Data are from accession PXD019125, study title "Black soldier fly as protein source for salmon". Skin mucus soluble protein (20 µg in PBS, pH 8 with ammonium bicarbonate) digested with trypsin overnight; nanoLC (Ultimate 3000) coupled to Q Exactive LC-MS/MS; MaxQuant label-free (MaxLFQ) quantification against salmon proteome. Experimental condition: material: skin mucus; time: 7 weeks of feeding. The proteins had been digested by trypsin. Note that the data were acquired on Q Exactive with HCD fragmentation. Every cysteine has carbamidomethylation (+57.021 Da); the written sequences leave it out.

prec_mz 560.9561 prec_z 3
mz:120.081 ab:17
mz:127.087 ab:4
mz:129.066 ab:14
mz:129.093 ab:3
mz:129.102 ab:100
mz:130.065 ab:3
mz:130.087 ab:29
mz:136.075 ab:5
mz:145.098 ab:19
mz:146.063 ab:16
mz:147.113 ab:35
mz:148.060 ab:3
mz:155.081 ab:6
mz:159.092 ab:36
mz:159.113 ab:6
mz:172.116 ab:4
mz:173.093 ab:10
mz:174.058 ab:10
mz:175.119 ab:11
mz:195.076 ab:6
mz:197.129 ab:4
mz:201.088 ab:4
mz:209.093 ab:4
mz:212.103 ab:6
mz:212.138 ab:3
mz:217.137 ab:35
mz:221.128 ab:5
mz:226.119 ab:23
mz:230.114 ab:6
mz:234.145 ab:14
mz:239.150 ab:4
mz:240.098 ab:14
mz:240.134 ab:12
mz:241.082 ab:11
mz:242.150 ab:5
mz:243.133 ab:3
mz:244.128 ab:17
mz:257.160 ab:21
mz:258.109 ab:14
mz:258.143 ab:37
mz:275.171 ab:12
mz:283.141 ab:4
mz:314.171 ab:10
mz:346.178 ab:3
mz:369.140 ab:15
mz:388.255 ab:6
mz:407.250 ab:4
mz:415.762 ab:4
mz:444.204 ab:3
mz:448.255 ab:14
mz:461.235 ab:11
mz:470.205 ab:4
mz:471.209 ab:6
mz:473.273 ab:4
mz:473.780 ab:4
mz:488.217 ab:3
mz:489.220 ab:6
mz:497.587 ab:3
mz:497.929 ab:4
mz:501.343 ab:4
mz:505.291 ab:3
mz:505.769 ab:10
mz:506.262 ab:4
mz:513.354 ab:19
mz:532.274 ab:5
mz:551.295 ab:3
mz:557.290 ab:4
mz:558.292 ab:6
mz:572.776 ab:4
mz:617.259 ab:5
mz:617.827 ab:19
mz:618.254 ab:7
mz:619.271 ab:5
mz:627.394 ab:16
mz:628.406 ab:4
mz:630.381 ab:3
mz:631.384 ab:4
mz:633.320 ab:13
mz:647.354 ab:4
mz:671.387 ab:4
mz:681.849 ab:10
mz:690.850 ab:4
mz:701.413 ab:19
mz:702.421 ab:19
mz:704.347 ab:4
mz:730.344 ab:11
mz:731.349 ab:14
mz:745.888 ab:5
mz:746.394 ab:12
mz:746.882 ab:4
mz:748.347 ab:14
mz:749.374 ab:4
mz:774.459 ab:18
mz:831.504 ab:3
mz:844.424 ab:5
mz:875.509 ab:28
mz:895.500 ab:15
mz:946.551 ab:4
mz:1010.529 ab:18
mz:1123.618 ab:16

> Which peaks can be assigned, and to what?
120.081 Imm-F, 129.102 y1-H2O, 130.087 y1-NH3, 145.098 a2, 147.113 y1, 155.081 b2-H2O, 173.093 b2, 234.145 y2, 283.141 b3-H2O, 448.255 y8 2+, 505.769 y9 2+, 617.827 y11-NH3 2+, 681.849 y12-H2O 2+, 745.888 y13-H2O 2+, 895.500 y8, 1010.529 y9, 1123.618 y10

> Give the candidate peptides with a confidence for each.
ATQEQIDSFRASLSK (near certain)

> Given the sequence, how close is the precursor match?
The theoretical value, m/z 560.9566, yields a relative error of -0.8 ppm.